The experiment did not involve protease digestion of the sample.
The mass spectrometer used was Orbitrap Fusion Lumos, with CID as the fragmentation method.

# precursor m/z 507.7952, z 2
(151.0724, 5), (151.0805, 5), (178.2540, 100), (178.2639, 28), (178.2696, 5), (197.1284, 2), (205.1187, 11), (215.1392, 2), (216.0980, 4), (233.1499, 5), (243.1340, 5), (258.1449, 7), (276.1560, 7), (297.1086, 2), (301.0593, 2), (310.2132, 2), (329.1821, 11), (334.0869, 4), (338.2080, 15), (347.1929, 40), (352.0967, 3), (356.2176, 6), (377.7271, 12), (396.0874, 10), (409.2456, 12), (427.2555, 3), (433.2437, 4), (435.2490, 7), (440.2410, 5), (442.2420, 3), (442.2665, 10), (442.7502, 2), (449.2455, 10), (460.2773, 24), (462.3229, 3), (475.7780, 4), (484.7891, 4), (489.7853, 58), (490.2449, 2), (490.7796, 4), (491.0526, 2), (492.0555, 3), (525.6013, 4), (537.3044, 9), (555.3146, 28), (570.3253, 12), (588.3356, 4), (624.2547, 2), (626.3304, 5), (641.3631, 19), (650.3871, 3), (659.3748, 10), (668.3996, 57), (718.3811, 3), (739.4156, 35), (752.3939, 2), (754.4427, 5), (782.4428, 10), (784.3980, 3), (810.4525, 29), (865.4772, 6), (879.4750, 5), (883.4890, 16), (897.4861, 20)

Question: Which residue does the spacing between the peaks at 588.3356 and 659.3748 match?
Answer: The gap is 71.0392, which matches alanine (A), residue mass 71.0371.

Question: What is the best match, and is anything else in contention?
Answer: EIIAQINTL, almost certain

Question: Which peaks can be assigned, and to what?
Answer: 233.1499 y2, 347.1929 y3, 460.2773 y4, 588.3356 y5, 659.3748 y6, 243.1340 b2, 356.2176 b3, 427.2555 b4, 555.3146 b5, 668.3996 b6, 782.4428 b7, 883.4890 b8, 329.1821 y3-18, 442.2665 y4-18, 570.3253 y5-18, 641.3631 y6-18, 754.4427 y7-18, 338.2080 b3-18, 409.2456 b4-18, 537.3044 b5-18, 650.3871 b6-18, 865.4772 b8-18, 215.1392 a2, 216.0980 int. NT